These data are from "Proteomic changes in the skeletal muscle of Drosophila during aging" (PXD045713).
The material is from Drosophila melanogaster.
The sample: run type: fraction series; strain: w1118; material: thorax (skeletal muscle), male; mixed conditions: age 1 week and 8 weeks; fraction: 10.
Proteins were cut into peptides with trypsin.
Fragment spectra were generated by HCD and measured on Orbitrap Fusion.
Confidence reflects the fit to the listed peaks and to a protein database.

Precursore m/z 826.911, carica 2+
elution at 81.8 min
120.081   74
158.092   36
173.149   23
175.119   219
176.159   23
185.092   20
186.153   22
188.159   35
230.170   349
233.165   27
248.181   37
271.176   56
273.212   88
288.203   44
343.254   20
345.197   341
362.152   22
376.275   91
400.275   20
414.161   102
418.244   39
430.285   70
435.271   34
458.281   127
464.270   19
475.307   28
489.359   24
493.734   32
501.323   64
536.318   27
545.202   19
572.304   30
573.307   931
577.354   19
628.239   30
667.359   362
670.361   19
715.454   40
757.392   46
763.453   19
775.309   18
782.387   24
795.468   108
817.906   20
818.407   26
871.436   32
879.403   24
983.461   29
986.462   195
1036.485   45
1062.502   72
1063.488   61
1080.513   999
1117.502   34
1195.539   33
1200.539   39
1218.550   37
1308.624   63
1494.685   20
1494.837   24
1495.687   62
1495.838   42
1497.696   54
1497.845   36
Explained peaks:
175.119 y_1
288.203 y_2
435.271 y_3
536.318 y_4
667.359 y_5
782.387 y_6
983.461 y_8
1080.513 y_9
1195.539 y_10
1308.624 y_11
345.197 b_1
458.281 b_2
573.307 b_3
670.361 b_4
757.392 b_5
871.436 b_6
986.462 b_7
1117.502 b_8
1218.550 b_9
158.092 y_1-NH3
271.176 y_2-NH3
418.244 y_3-NH3
879.403 y_7-NH3
1062.502 y_9-H2O
1063.488 y_9-NH3
1200.539 b_9-H2O
430.285 a_2
817.906 p-H2O²⁺
185.092 PS internal
414.161 DPSN internal
545.202 PSNDM internal
120.081 immonium F
230.170 whole tag
818.407 p-H2O²⁺ iso1
Rank 1: [TMT6plex]-DLDPSNDMTFLR (99%)
Formula: C68[13C]4H114N17[15N]O24S
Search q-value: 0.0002
Protein: Dynein light chain roadblock (robl, Q7KMS3)
Protein positions: 60-71
Taxon: Drosophila melanogaster
Order taken from the database: none